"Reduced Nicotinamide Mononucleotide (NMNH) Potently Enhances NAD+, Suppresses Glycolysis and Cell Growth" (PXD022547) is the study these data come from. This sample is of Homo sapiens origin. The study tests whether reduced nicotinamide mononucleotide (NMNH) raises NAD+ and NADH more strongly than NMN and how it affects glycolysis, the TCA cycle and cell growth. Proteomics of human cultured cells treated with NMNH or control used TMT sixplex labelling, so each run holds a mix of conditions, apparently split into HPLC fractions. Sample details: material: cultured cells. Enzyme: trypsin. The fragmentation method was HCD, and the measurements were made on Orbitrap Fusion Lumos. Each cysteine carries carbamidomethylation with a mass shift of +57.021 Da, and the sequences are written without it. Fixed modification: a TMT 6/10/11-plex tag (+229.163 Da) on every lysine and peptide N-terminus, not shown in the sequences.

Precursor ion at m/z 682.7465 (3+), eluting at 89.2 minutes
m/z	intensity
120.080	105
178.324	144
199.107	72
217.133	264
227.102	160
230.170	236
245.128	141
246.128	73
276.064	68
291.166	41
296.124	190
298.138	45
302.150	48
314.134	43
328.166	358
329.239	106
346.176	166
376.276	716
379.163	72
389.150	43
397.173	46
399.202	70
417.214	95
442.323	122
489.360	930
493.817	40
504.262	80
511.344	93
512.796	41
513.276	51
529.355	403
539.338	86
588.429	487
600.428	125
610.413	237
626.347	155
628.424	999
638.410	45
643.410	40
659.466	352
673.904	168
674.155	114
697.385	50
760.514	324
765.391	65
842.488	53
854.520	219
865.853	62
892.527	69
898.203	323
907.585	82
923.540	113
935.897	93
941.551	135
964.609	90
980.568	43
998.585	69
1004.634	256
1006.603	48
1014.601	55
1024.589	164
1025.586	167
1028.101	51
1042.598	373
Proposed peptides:
* VLSVPESTPFTAVLK | confident, 99%
Modifications: only the fixed ones; Bonds covered: 13 of 14; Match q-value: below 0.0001; Protein's organism: Homo sapiens; Neutral mass: 2045.218 Da
Interpreted peaks: {"376.276": "y1", "489.360": "y2", "588.429": "y3", "659.466": "y4", "760.514": "y5", "907.585": "y6", "1004.634": "y7", "329.239": "b1", "442.323": "b2", "529.355": "b3", "628.424": "b4", "854.520": "b6", "941.551": "b7", "1042.598": "b8", "493.817": "y7-H2O(2+)", "511.344": "b3-H2O", "610.413": "b4-H2O", "923.540": "b7-H2O", "1024.589": "b8-H2O", "600.428": "a4", "1014.601": "a8", "199.107": "int. TP", "217.133": "int. PF-CO", "227.102": "int. PE", "245.128": "int. PF", "296.124": "int. PES-H2O", "314.134": "int. PES", "328.166": "int. TPF-H2O", "346.176": "int. TPF", "417.214": "int. PFTA", "120.080": "imm F", "230.170": "cleaved tag", "1025.586": "b8-H2O+i"}